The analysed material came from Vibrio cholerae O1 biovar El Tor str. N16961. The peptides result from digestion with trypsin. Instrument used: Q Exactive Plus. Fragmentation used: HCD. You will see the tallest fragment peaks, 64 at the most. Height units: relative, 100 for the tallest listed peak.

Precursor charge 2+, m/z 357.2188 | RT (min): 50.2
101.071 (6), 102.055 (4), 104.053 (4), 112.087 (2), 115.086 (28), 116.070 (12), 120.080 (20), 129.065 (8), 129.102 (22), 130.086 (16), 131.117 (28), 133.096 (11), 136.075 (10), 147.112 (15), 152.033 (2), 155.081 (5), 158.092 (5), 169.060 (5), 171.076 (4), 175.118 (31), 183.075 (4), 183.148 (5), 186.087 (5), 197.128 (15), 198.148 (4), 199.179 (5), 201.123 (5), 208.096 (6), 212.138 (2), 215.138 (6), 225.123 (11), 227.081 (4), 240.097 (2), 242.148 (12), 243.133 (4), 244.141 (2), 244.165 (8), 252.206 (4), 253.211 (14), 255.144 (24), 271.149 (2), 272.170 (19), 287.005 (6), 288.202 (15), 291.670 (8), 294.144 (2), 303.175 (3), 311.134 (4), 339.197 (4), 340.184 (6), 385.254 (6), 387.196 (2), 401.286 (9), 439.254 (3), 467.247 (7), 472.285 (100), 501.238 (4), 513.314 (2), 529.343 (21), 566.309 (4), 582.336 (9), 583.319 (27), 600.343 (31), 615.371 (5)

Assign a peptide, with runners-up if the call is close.
- VAAPSIR (90%)

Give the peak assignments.
112.087 is imm. R-NH3; 158.092 is y1-NH3; 175.118 is y1; 242.148 is b3; 288.202 is y2; 339.197 is b4; 472.285 is y4